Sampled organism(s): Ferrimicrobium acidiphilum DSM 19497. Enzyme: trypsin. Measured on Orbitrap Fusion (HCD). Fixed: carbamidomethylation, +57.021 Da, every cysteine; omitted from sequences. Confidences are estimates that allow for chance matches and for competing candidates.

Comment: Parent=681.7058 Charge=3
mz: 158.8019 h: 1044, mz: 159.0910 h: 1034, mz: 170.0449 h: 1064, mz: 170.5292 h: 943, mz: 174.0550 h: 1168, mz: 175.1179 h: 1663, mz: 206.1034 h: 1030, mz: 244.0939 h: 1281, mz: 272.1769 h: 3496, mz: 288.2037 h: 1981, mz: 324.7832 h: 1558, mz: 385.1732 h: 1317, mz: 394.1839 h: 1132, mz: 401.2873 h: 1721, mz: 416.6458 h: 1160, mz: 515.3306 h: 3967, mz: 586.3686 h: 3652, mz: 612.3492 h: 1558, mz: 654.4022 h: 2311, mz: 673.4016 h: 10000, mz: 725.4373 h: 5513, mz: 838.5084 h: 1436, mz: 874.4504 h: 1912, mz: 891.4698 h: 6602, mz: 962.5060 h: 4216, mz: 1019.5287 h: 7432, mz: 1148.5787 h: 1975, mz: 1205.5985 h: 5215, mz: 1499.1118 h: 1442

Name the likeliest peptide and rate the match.
WIGLLAALGEGAW[+31.9898]SANLLR
Assignment confidence: probable, 90%

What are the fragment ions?
immonium W = 159.0910; y1 = 175.1179; int(GEG) = 244.0939; a2 = 272.1769; y2 = 288.2037; y3 = 401.2873; y4 = 515.3306; y5 = 586.3686; b6 = 654.4022; y6 = 673.4016; b7 = 725.4373; y7-NH3 = 874.4504; y7 = 891.4698; y8 = 962.5060; y9 = 1019.5287; y10 = 1148.5787; y11 = 1205.5985

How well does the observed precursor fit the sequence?
The deviation from the calculated m/z of 681.7056 is +0.3 ppm.